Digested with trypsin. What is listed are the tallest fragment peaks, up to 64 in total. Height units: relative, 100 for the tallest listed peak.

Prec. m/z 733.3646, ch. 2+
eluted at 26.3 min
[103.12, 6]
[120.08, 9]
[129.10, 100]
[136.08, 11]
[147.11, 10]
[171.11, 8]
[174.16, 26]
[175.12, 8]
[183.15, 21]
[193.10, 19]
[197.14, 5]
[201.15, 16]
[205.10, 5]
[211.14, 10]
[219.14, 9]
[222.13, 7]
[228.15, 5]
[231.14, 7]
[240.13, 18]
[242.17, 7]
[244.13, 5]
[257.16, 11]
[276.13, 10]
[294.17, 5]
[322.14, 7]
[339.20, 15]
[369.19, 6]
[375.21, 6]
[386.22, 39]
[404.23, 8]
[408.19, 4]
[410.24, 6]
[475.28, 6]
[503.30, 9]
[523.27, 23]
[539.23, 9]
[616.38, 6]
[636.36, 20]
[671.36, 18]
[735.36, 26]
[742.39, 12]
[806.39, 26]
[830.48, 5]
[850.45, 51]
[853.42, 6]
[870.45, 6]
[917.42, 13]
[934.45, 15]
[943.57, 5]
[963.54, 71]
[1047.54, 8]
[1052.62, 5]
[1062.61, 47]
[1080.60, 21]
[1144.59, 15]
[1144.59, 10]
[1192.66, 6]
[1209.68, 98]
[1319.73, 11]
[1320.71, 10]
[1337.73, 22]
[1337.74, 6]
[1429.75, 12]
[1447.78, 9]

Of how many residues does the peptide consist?
A total of 13 residues.

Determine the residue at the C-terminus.
The residue is lysine (K).

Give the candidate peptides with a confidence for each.
GYTPLQAPVMM[Oxidation]NK, probability 95%

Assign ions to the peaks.
y1-H2O (129.10) | immonium Y (136.08) | y1 (147.11) | a2 (193.10) | y2-NH3 (244.13) | b3 (322.14) | y3 (408.19) | y4 (539.23) | y6-CH4SO (671.36) | y6 (735.36) | y7-CH4SO (742.39) | y7 (806.39) | y8-CH4SO (870.45) | y8-NH3 (917.42) | y8 (934.45) | y9 (1047.54) | y10 (1144.59)